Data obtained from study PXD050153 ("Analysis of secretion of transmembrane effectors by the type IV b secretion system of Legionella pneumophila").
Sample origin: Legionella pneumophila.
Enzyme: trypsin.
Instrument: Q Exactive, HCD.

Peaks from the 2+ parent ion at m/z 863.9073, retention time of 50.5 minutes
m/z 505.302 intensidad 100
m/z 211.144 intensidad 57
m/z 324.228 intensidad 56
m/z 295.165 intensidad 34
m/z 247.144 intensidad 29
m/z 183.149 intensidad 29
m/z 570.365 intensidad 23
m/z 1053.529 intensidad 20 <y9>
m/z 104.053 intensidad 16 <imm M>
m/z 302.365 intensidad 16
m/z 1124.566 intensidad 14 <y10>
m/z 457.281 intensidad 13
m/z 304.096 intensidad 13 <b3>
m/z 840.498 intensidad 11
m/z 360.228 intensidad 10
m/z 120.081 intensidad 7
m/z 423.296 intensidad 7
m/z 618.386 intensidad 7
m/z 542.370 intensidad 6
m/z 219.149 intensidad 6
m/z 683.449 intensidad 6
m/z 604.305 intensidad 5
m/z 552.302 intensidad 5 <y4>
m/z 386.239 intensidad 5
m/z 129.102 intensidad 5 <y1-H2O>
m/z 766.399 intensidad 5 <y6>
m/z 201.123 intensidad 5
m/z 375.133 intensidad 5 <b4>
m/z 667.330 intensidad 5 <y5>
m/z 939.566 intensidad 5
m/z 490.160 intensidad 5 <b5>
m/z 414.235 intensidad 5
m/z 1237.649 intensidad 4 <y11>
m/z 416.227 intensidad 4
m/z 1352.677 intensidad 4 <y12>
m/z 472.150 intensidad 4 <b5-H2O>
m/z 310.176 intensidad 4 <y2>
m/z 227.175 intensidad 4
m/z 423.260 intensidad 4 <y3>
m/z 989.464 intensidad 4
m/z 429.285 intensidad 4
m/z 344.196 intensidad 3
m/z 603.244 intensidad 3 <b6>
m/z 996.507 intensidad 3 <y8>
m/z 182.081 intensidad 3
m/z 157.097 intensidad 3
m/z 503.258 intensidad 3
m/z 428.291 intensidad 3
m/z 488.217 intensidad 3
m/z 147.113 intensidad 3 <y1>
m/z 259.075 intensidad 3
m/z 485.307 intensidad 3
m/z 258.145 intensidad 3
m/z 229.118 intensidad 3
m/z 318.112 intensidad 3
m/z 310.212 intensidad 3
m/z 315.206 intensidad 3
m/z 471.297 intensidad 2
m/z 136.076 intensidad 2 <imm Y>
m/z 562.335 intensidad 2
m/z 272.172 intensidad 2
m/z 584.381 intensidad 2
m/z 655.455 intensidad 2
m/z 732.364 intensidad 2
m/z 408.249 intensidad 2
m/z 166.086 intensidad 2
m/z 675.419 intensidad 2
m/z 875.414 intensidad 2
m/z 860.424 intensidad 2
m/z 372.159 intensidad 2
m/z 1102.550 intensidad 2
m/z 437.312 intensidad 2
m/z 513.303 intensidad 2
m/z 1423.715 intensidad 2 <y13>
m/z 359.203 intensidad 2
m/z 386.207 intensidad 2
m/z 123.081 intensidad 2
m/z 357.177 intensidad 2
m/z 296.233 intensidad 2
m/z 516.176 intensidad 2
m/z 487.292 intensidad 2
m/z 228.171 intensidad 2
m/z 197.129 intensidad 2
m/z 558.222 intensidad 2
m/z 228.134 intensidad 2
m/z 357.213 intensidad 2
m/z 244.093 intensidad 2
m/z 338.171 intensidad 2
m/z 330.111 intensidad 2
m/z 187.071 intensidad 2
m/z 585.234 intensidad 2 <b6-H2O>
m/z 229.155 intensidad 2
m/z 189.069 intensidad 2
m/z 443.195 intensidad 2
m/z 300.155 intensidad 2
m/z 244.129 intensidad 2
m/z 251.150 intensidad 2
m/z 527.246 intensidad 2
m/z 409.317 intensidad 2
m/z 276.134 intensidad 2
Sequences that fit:
#1 DGMADLAGMVVDELYK (confidence 0.99)
Molecular formula: C74H119N17O26S2
Calculated monoisotopic mass: 1725.7954 Da
Share of listed intensity explained: 18%
Backbone bonds with an ion: 12 of 15
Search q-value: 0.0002
Termini: one end was not made by the enzyme
Stretches of unproven order: D1-M3, M9-V10